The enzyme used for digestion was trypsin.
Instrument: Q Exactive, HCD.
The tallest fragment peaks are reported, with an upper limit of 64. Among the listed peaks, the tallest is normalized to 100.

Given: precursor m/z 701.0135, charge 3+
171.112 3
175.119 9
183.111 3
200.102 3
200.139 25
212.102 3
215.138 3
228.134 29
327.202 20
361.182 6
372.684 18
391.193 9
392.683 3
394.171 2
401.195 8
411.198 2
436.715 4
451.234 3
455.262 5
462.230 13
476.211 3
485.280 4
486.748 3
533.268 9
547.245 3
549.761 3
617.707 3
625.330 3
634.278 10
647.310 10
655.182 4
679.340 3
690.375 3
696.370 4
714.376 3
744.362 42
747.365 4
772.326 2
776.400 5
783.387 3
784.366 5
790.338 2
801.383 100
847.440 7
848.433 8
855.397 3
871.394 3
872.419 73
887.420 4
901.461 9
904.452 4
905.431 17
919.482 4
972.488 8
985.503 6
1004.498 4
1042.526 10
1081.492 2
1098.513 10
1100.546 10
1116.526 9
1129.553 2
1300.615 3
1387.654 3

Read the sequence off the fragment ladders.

In neutral form, the 3+ precursor at m/z 701.0135 has a mass of 2100.019 Da.

We read the y series from the C-terminus, starting from water plus a proton (19.018):
y1 175.119: +156.101 = R
y3 391.193: +216.074 = a gap consistent with D + T, or E + S
y4 462.230: +71.037 = A
y5 533.268: +71.038 = A
y6 647.310: +114.042 = N
y7 744.362: +97.052 = P
y8 801.383: +57.021 = G
y9 872.419: +71.036 = A
y10 985.503: +113.084 = L/I
y11 1042.526: +57.023 = G
y12 1129.553: +87.027 = S
y ion 1300.615: +171.062 = a gap consistent with G + N
y ion 1387.654: +87.039 = S
End of the y ladder to MH+: 713.37 = an unresolved gap

b series from the N-terminal end, starting value H+ (1.007):
b2 228.134: +227.127 = a gap consistent with A + R, or L/I + N, or Q + V
b3 327.202: +99.068 = V
b4 455.262: +128.060 = Q
b ion 714.376: +259.114 = a gap consistent with C(+57.02) + V, or M + Q
b ion 1116.526: +402.150 = an unresolved gap

Reading, N- to C-terminus: <227.127>VQ<259.114>S<171.062>SGLAGPNAA<216.074>R (unresolved stretches are given as masses). Any L could be I.

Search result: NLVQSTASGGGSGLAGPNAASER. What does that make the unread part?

NL accounts for the 227.127 gap (calc. 227.127).
STA accounts for the 259.114 gap (calc. 259.117).
GGG accounts for the 171.062 gap (calc. 171.064).
SE accounts for the 216.074 gap (calc. 216.075).
Whole peptide: calculated 2100.020 Da, measured 2100.019.

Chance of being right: 0.99
Annotation:
int. GL: 171.11
y1: 175.12
a2: 200.14
int. PN: 212.10
b2: 228.13
b3: 327.20
y7^2: 372.68
y3: 391.19
y8-NH3^2: 392.68
y8^2: 401.20
y9^2: 436.72
b4: 455.26
y4: 462.23
y5: 533.27
b6-H2O: 625.33
y6: 647.31
b7-H2O: 696.37
b7: 714.38
y7: 744.36
y8: 801.38
y9-NH3: 855.40
y9: 872.42
y10: 985.50
y11: 1042.53
b13-H2O: 1098.51
b13: 1116.53
y12: 1129.55
y15: 1300.62
y16: 1387.65